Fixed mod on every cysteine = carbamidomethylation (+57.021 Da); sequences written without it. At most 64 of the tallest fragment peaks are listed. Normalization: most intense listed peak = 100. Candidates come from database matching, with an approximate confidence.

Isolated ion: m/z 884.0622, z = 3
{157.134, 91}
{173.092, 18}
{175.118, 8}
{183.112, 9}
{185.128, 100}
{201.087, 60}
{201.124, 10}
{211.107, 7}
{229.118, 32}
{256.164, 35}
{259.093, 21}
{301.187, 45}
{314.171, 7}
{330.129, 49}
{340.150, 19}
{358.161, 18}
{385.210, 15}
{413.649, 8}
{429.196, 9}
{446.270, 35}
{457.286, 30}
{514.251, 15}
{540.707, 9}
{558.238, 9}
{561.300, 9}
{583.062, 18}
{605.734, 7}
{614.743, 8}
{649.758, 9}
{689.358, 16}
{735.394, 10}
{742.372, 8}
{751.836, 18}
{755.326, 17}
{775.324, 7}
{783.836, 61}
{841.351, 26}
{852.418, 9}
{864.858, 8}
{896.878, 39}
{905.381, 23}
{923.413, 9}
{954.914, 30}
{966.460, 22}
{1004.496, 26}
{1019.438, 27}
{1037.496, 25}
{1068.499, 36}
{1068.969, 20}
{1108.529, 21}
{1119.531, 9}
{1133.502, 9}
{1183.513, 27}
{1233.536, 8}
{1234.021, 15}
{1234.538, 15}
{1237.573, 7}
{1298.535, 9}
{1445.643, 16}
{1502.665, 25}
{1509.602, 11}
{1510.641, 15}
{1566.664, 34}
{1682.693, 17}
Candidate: ALAEEVEVQDGPNDDGEM[Oxidation]FMRPGK, 95%
Modified residues: oxidation on M18
Precursor mass error: -1.5 ppm
Explained intensity: 77%
Bond coverage: 16 of 23
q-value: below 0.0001
Protein: Cytochrome c1, heme protein, mitochondrial (Cyc1, Q9D0M3)
Location: 147-170
Taxon: Mus musculus
Measured neutral mass: 2649.165 Da
Residues whose order the peaks leave open: A1-L2, P12-N13, G16-M18, F19-M20, P22-K24
Fragment ions: 157.13 (a2), 173.09 (int(AE-CO)), 185.13 (b2), 201.09 (int(AE)), 201.12 (int(EV-CO)), 211.11 (int(EV-H2O)), 229.12 (int(EV)), 256.16 (b3), 259.09 (int(EE)), 301.19 (y3), 314.17 (int(LAE)), 330.13 (int(AEE)), 340.15 (int(EEV-H2O)), 358.16 (int(EEV)), 385.21 (b4), 429.20 (int(AEEV)), 457.29 (y4), 514.25 (b5), 735.39 (y6), 742.37 (b7), 751.84 (y14-CH4SO^2+), 755.33 (y13^2+), 775.32 (y14-NH3^2+), 783.84 (y14^2+), 841.35 (y15^2+), 896.88 (y16-NH3^2+), 905.38 (y16^2+), 954.91 (y17^2+), 1004.50 (y9-CH4SO), 1019.44 (y18^2+), 1068.50 (y9), 1068.97 (y19^2+), 1119.53 (y10-CH4SO), 1133.50 (y20^2+), 1183.51 (y10), 1233.54 (y22^2+), 1298.54 (y11), 1445.64 (y13-CH4SO), 1502.67 (y14-CH4SO), 1566.66 (y14)

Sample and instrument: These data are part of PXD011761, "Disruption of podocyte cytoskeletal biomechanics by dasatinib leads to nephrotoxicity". The sample is from Mus musculus. enzyme=trypsin. Acquisition was done on Q Exactive.